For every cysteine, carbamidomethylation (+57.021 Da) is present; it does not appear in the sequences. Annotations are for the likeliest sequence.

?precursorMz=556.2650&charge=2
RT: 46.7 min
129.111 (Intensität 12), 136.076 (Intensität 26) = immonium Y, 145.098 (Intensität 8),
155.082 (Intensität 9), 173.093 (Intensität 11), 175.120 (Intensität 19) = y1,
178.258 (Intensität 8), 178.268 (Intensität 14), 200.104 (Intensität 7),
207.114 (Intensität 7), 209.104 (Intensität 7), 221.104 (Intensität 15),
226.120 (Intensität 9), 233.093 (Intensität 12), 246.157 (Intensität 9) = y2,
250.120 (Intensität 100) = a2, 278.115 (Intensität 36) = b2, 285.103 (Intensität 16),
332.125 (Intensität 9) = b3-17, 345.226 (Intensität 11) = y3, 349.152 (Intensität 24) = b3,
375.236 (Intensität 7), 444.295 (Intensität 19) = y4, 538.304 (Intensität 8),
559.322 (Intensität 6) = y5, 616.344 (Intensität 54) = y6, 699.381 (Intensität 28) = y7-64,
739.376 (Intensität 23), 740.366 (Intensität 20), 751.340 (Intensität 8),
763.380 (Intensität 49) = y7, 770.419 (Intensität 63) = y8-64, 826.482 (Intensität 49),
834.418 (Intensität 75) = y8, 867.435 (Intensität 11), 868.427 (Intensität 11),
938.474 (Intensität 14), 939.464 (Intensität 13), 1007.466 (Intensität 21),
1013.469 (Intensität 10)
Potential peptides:
1) NYAM(ox)GDVVAR, probability 99%
PTMs: oxidation on M4
Molecular formula: C46H74N14O16S
Calculated monoisotopic mass: 1110.5128 Da
Share of listed intensity explained: 62%
Cleavages seen: 8 of 9
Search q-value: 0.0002
Protein: Leucine--tRNA ligase (leuS, Q2K2S7)
Species: Rhizobium etli
Observed mass: 1110.515 Da
Residues the ladder does not order: N1-Y2

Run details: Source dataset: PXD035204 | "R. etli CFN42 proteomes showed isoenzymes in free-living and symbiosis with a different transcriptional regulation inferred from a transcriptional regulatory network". Taxonomy: Rhizobium etli CFN 42. Enzyme: trypsin. The instrument in this experiment was LTQ; ions were fragmented by HCD.